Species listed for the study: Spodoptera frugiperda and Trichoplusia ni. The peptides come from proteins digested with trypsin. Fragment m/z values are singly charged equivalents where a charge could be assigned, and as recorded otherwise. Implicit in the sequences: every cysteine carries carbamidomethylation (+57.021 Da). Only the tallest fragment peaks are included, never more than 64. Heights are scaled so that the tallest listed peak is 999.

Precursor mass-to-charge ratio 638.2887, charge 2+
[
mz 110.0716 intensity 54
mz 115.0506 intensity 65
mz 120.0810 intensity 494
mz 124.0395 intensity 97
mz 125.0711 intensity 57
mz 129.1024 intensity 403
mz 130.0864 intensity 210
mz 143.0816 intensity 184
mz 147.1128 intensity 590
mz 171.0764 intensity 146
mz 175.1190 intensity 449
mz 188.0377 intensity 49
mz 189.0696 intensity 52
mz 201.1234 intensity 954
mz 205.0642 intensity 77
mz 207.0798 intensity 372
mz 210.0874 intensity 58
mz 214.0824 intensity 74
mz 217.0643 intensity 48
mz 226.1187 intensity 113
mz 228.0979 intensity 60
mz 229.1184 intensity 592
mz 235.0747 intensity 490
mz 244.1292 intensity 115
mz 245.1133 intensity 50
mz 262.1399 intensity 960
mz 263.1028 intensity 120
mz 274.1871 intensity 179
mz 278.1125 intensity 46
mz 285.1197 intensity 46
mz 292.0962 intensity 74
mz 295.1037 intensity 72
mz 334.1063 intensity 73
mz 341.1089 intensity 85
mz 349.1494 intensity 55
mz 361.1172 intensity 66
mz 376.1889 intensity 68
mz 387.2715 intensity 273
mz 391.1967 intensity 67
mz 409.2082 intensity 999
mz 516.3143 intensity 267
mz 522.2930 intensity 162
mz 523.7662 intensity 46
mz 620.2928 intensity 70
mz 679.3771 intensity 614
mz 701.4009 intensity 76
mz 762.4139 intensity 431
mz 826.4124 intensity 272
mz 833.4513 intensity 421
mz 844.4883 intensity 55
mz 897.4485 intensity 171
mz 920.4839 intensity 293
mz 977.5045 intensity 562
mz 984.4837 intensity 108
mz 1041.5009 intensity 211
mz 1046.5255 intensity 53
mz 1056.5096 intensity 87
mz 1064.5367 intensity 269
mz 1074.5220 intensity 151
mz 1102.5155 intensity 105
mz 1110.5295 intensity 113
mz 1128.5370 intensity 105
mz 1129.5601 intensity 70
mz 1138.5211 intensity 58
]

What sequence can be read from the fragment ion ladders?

The precursor ion (m/z 638.2887, charge 2+) has a neutral mass of 1274.563 Da.

y-ion ladder, read starting at the C-terminus, from H2O plus a proton (19.018):
y1 175.1190: +156.1012 = R
y2 274.1871: +99.0681 = V
y3 387.2715: +113.0844 = L/I
y4 516.3143: +129.0428 = E
y5 679.3771: +163.0628 = Y
y6 826.4124: +147.0353 = M(+15.99)
y7 897.4485: +71.0361 = A
y8 984.4837: +87.0352 = S
y9 1041.5009: +57.0172 = G
y10 1128.5370: +87.0361 = S
Taking the last y ion from MH+ leaves 147.03 = M(+15.99)

b ions: N-terminus first, starting mass one proton (1.007):
b2 235.0747: +234.0674 = possibly M(+15.99) + S
b3 292.0962: +57.0215 = G

Peptide: M[Oxidation]SGSAM[Oxidation]YELVR | calculated mass: 1274.564 Da. Caveat: nothing in these steps tells L from I.

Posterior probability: 99%
Peak identities:
- 171.08: b2-CH4SO
- 175.12: y1
- 207.08: a2
- 217.06: b2-H2O
- 228.10: b3-CH4SO
- 235.07: b2
- 274.19: y2
- 292.10: b3
- 361.12: b4-H2O
- 387.27: y3
- 516.31: y4
- 679.38: y5
- 762.41: y6-CH4SO
- 826.41: y6
- 833.45: y7-CH4SO
- 897.45: y7
- 920.48: y8-CH4SO
- 977.50: y9-CH4SO
- 984.48: y8
- 1041.50: y9
- 1064.54: y10-CH4SO
- 1110.53: y10-H2O
- 1128.54: y10